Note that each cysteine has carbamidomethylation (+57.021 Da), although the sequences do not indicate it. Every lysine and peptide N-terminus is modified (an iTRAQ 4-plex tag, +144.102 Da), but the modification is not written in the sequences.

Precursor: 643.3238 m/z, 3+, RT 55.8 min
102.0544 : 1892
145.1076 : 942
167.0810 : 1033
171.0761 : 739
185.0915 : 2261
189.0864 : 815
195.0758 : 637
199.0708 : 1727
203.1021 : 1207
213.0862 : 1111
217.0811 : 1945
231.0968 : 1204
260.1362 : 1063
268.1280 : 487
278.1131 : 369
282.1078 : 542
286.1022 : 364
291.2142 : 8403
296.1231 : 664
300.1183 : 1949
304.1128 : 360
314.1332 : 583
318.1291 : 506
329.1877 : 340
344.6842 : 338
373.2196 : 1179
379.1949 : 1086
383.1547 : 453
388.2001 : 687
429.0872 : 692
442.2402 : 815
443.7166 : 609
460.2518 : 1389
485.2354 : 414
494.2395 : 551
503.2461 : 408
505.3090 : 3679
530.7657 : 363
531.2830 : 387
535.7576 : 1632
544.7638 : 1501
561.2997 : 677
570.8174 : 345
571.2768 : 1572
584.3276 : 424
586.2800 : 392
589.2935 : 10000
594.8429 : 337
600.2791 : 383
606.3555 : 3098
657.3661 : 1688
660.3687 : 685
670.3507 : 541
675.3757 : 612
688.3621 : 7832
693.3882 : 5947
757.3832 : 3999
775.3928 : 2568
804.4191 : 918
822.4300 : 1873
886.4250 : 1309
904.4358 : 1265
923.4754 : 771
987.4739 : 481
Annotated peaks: {"y(1)": 291.21, "y(3)": 505.31, "y(4)": 606.36, "y(5)": 693.39, "y(6)": 822.43, "y(7)": 923.48, "b(1)": 260.14, "b(2)": 373.22, "b(3)": 460.25, "b(4)": 589.29, "b(5)": 688.36, "b(6)": 775.39, "b(7)": 904.44, "y(5)-H2O": 675.38, "y(6)-H2O": 804.42, "b(3)-H2O": 442.24, "b(6)-H2O": 757.38, "b(7)-H2O": 886.43, "b(8)-H2O": 987.47, "a(4)": 561.30, "a(5)": 660.37, "internal ST-H2O": 171.08, "internal TT-H2O": 185.09, "internal ST": 189.09, "internal SE-H2O": 199.07, "internal TT": 203.10, "internal ET-H2O": 213.09, "internal SE": 217.08, "internal ET": 231.10, "internal STD-H2O": 286.10, "internal SET-H2O": 300.12, "internal STD": 304.11, "internal SET": 318.13, "immonium E": 102.05, "whole tag": 145.11}
Proposed sequence: DLSEVSETTESTDVK, 99%
Backbone bonds with an ion: 13 of 14
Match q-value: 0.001
Protein match: N-alpha-acetyltransferase 10 (NAA10, P41227)
Protein positions: 211-225
Precursor neutral mass: 1926.950 Da

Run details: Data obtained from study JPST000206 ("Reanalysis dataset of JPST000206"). Organism of origin: Homo sapiens. Quantitative phosphoproteomics comparing a metastatic clone of the colorectal cancer cell line HCT116 with its non-metastatic parent clone. Recorded for this sample: strain: HCT116; material: cells; extract: IMAC phosphopeptide enrichment; itraq mix: metastatic clone (116, 117) and non-metastatic parent clone (114, 115). Protein cleavage by trypsin. The experiment used LTQ Orbitrap Velos as its mass spectrometer.